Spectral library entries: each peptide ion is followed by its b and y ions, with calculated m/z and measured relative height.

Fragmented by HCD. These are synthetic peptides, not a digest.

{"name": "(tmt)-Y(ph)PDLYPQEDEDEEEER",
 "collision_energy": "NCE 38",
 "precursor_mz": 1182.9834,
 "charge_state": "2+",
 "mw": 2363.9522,
 "ions": [[1892.767, 130, "y15"], [1795.714, 20, "y14"], [1680.687, 200, "y13"], [1674.677, 20, "b11"], [1567.603, 100, "y12"], [1559.650, 10, "b10"], [1430.608, 30, "b9"], [1404.540, 500, "y11"], [1315.581, 20, "b8"], [1307.487, 30, "y10"], [1186.538, 20, "b7"], [1179.428, 60, "y9"], [1050.386, 130, "y8"], [961.427, 420, "b5"], [935.359, 360, "y7"], [806.316, 140, "y6"], [798.364, 290, "b4"], [691.289, 569, "y5"], [685.280, 899, "b3"], [570.253, 30, "b2"], [562.247, 190, "y4"], [473.200, 999, "b1"], [433.204, 160, "y3"], [304.162, 290, "y2"], [175.119, 330, "y1"]]}

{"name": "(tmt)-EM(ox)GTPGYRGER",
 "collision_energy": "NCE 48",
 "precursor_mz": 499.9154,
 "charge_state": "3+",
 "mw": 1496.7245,
 "ions": [[834.422, 60, "y7"], [818.392, 150, "b6"], [737.369, 20, "y6"], [680.347, 20, "y5"], [664.317, 60, "b4"], [662.314, 10, "b10(2+)"], [563.270, 70, "b3"], [506.248, 60, "b2"], [496.749, 230, "y9(2+)"], [468.238, 50, "y8(2+)"], [417.714, 999, "y7(2+)"], [369.188, 30, "y6(2+)"], [361.183, 390, "y3"], [359.213, 569, "b1"], [340.677, 50, "y5(2+)"], [304.162, 40, "y2"], [259.146, 40, "y4(2+)"], [181.095, 20, "y3(2+)"], [175.119, 849, "y1"]]}

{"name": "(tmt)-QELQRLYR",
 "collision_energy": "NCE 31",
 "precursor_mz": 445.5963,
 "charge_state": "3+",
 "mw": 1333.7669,
 "ions": [[735.426, 23, "y5"], [728.414, 70, "b4"], [600.355, 325, "b3"], [580.835, 349, "b7(2+)"], [499.303, 186, "b6(2+)"], [489.280, 116, "y7(2+)"], [487.271, 999, "b2"], [451.266, 279, "y3"], [442.761, 279, "b5(2+)"], [424.759, 674, "y6(2+)"], [368.217, 23, "y5(2+)"], [358.229, 279, "b1"], [338.182, 186, "y2"], [304.187, 46, "y4(2+)"], [175.119, 488, "y1"]]}

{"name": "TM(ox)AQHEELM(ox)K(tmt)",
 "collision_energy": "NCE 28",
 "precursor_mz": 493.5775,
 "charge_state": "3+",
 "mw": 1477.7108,
 "ions": [[1031.539, 10, "y6"], [956.414, 30, "b8"], [894.480, 30, "y5"], [843.330, 110, "b7"], [765.438, 40, "y4"], [714.288, 20, "b6"], [689.339, 160, "y9(2+)"], [636.395, 90, "y3"], [615.821, 999, "y8(2+)"], [585.245, 20, "b5"], [580.303, 60, "y7(2+)"], [552.228, 20, "b9(2+)"], [523.311, 310, "y2"], [516.273, 210, "y6(2+)"], [478.711, 90, "b8(2+)"], [447.744, 10, "y5(2+)"], [422.169, 160, "b7(2+)"], [376.276, 290, "y1"], [357.647, 50, "b6(2+)"], [320.127, 30, "b3"], [318.701, 130, "y3(2+)"], [293.126, 10, "b5(2+)"], [262.159, 90, "y2(2+)"], [249.090, 180, "b2"]]}

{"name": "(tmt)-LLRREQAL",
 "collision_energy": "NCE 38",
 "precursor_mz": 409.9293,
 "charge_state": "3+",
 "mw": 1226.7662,
 "ions": [[616.341, 64, "y5"], [548.843, 38, "b7(2+)"], [513.325, 90, "b6(2+)"], [456.338, 102, "b2"], [449.295, 999, "b5(2+)"], [443.267, 64, "y7(2+)"], [386.725, 64, "y6(2+)"], [384.774, 64, "b4(2+)"], [343.254, 435, "b1"], [306.723, 128, "b3(2+)"], [203.139, 179, "y2"], [132.102, 563, "y1"]]}

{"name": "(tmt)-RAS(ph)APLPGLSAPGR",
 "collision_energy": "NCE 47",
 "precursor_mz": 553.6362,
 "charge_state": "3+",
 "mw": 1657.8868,
 "ions": [[1035.595, 10, "y11"], [964.557, 100, "y10"], [867.505, 40, "y9"], [754.421, 879, "y8"], [657.368, 719, "y7"], [600.346, 210, "y6"], [530.281, 30, "b8(2+)"], [487.262, 649, "y5"], [457.308, 170, "b2"], [453.244, 70, "b6(2+)"], [400.230, 300, "y4"], [396.702, 40, "b5(2+)"], [386.271, 290, "b1"], [377.714, 50, "y8(2+)"], [348.176, 20, "b4(2+)"], [329.193, 679, "y3"], [312.657, 240, "b3(2+)"], [232.140, 60, "y2"], [229.158, 390, "b2(2+)"], [193.639, 999, "b1(2+)"], [175.119, 669, "y1"], [165.100, 30, "y3(2+)"]]}

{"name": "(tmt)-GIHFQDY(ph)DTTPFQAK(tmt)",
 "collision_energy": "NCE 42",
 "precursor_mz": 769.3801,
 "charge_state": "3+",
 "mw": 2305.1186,
 "ions": [[1285.545, 30, "b8"], [927.489, 100, "b6"], [920.540, 20, "y6"], [819.493, 390, "y5"], [812.462, 90, "b5"], [722.440, 250, "y4"], [684.403, 250, "b4"], [643.276, 160, "b8(2+)"], [585.763, 100, "b7(2+)"], [575.371, 470, "y3"], [537.335, 999, "b3"], [464.248, 509, "b6(2+)"], [447.313, 759, "y2"], [410.250, 20, "y5(2+)"], [406.734, 190, "b5(2+)"], [400.276, 759, "b2"], [376.276, 599, "y1"], [361.724, 10, "y4(2+)"], [342.705, 120, "b4(2+)"], [288.189, 40, "y3(2+)"], [287.192, 270, "b1"], [269.171, 340, "b3(2+)"]]}

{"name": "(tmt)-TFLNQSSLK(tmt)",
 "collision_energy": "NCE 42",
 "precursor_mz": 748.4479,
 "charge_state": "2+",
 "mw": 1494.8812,
 "ions": [[1165.678, 50, "y8"], [1120.620, 20, "b8"], [1018.609, 90, "y7"], [1007.536, 90, "b7"], [920.504, 110, "b6"], [905.525, 200, "y6"], [833.472, 230, "b5"], [791.482, 120, "y5"], [705.413, 360, "b4"], [663.424, 330, "y4"], [591.370, 410, "b3"], [576.392, 310, "y3"], [489.360, 280, "y2"], [478.286, 839, "b2"], [376.276, 799, "y1"], [331.218, 999, "b1"]]}

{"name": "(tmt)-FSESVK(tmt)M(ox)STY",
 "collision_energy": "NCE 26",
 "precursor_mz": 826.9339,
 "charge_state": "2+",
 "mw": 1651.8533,
 "ions": [[1276.629, 370, "y9"], [1189.597, 90, "y8"], [1136.672, 80, "b6"], [1060.555, 230, "y7"], [973.523, 70, "y6"], [874.454, 260, "y5"], [779.414, 350, "b5"], [736.397, 999, "b9(2+)"], [685.873, 460, "b8(2+)"], [680.345, 250, "b4"], [642.357, 480, "b7(2+)"], [593.313, 549, "b3"], [568.839, 599, "b6(2+)"], [464.271, 250, "b2"], [377.239, 709, "b1"]]}